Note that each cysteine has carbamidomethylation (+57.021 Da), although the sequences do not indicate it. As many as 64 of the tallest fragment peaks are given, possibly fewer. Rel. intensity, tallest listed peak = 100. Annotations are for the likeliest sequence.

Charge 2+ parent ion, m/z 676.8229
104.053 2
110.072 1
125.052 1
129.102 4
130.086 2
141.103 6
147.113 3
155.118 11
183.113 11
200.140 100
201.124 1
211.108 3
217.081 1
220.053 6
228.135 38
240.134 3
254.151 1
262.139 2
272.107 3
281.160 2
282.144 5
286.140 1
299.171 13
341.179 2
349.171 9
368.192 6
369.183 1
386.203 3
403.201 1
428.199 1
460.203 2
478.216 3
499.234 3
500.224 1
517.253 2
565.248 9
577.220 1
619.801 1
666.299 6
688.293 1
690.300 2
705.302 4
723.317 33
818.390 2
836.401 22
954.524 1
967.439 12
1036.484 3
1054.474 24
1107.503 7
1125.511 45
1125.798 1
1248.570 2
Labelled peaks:
ion	m/z
a(2)	200.140
y(11)	1125.511
b(2)	228.135
y(7)	723.317
y(10)	1054.474
y(8)	836.401
b(3)	299.171
y(9)	967.439
y(5)	565.248
y(3)	349.171
y(11)-H2O	1107.503
b(4)-H2O	368.192
y(6)	666.299
b(3)-NH3	282.144
y(7)-H2O	705.302
y(1)-H2O	129.102
b(2)-NH3	211.108
b(4)	386.203
y(4)	478.216
b(5)-H2O	499.234
y(1)	147.113
Imm-M	104.053
y(1)-NH3	130.086
y(8)-H2O	818.390
y(2)	262.139
y(4)-H2O	460.203
b(3)-H2O	281.160
internal-IASM	403.201
internal-SE	217.081
y(12)++	619.801
ID: NIASMLGTSESDK [confident]
Formula: C54H93N15O23S
Monoisotopic mass: 1351.6289 Da
Bond coverage: 12 of 12
Species: Drosophila melanogaster

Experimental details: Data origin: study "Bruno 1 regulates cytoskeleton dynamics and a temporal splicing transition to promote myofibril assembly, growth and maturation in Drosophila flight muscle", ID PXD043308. The sample material stems from Drosophila melanogaster. Recorded for this sample: material: flight muscle. Enzymatic digestion was performed using trypsin. For these measurements the instrument was Q Exactive HF and fragmentation was done by HCD.